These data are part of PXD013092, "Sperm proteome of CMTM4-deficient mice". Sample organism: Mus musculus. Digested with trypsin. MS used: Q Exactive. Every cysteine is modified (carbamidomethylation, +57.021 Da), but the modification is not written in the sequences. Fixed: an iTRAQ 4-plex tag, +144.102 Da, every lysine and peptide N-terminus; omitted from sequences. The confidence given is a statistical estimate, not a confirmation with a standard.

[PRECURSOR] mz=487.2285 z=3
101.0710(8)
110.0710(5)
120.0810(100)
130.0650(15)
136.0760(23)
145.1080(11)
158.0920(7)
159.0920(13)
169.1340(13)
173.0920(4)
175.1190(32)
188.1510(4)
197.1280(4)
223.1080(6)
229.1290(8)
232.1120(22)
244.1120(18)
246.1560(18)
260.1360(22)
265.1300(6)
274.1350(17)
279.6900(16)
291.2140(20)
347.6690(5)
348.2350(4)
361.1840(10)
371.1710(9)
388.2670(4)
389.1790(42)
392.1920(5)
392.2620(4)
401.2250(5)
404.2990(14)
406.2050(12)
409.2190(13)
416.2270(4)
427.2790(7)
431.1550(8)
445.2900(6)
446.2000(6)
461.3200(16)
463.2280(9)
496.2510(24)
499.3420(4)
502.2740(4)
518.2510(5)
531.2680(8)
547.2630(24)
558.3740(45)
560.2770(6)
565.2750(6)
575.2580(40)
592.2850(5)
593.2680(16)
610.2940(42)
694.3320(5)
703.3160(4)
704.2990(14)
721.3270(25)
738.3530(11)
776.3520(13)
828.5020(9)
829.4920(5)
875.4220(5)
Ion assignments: 120.0810 is immonium F, 610.2940 is y5, 389.1790 is b2, 575.2580 is b3, 175.1190 is y1, 721.3270 is y6-NH3, 496.2510 is y4, 547.2630 is a3, 136.0760 is immonium Y, 260.1360 is b1, 246.1560 is y2, 593.2680 is y5-NH3, 409.2190 is y3, 159.0920 is immonium W, 145.1080 is tag ion, 738.3530 is y6, 361.1840 is a2, 371.1710 is b2-H2O, 229.1290 is y2-NH3, 101.0710 is immonium Q, 158.0920 is y1-NH3, 592.2850 is y5-H2O, 392.1920 is y3-NH3
Candidate: DEWFQNSYAR
Estimated probability: 0.99
Chemical formula: C63[13C]3H90N17[15N]O20
Explained intensity: 57%
Backbone bonds with an ion: 9 of 9
Protein: Tektin-4 (Tekt4, Q149S1)
Residues: 54-63